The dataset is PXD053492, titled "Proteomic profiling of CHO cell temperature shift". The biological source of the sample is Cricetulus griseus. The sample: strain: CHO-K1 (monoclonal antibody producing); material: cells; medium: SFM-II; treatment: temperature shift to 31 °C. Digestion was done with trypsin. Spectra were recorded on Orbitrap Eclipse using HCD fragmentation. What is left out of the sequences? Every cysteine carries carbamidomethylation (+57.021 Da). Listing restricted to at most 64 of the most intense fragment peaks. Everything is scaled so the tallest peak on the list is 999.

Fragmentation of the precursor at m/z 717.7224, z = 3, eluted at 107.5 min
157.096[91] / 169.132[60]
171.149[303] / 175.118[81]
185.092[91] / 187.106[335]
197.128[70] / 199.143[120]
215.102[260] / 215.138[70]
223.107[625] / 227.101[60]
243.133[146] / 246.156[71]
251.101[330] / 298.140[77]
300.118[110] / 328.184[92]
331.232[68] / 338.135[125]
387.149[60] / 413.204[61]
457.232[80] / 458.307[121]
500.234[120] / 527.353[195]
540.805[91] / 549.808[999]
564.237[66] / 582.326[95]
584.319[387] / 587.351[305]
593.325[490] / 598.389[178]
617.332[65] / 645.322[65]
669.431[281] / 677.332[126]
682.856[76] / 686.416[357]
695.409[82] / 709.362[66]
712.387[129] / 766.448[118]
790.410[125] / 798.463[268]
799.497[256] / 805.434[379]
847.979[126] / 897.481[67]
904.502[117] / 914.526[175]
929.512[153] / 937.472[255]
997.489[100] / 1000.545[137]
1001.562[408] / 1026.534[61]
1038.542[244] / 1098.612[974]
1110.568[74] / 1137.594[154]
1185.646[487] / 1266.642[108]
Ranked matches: {"DVLEPVKQELAMEAAPVLAK": "99%"}
Molecular formula: C96H163N23O30S | Bond coverage: 11 of 19 | Protein: A kinase anchor protein 12 (Akap12, A0A8C2MXL0) | Position in protein: 1214-1233 | Protein's organism: Cricetulus griseus | Neutral mass: 2150.145 Da
Matched peaks:
157.096[91] "unknown" / 169.132[60] "unknown"
171.149[303] "unknown" / 175.118[81] "unknown"
185.092[91] "unknown" / 187.106[335] "a(2)"
197.128[70] "unknown" / 199.143[120] "unknown"
215.102[260] "b(2)" / 215.138[70] "unknown"
223.107[625] "unknown" / 227.101[60] "unknown"
243.133[146] "unknown" / 246.156[71] "unknown"
251.101[330] "unknown" / 298.140[77] "unknown"
300.118[110] "unknown" / 328.184[92] "b(3)"
331.232[68] "y(3)" / 338.135[125] "unknown"
387.149[60] "unknown" / 413.204[61] "unknown"
457.232[80] "b(4)" / 458.307[121] "unknown"
500.234[120] "unknown" / 527.353[195] "y(5)"
540.805[91] "unknown" / 549.808[999] "unknown"
564.237[66] "unknown" / 582.326[95] "unknown"
584.319[387] "unknown" / 587.351[305] "unknown"
593.325[490] "unknown" / 598.389[178] "y(6)"
617.332[65] "unknown" / 645.322[65] "unknown"
669.431[281] "y(7)" / 677.332[126] "unknown"
682.856[76] "unknown" / 686.416[357] "unknown"
695.409[82] "unknown" / 709.362[66] "unknown"
712.387[129] "unknown" / 766.448[118] "unknown"
790.410[125] "unknown" / 798.463[268] "y(8)"
799.497[256] "unknown" / 805.434[379] "unknown"
847.979[126] "y(16)^2" / 897.481[67] "unknown"
904.502[117] "unknown" / 914.526[175] "unknown"
929.512[153] "y(9)" / 937.472[255] "unknown"
997.489[100] "unknown" / 1000.545[137] "y(10)"
1001.562[408] "unknown" / 1026.534[61] "unknown"
1038.542[244] "b(9)" / 1098.612[974] "unknown"
1110.568[74] "unknown" / 1137.594[154] "unknown"
1185.646[487] "unknown" / 1266.642[108] "unknown"
Apparently also in the isolation window: SYSPSDLVELVAR/2 at m/z 718.37, with y(1) 175.12, y(2) 246.16, b(2) 251.10, b(3) 338.14, y(4) 458.31, y(5) 587.35, y(6) 686.42, y(7) 799.50, y(8) 914.53, y(9) 1001.56, y(10) 1098.61, y(11) 1185.65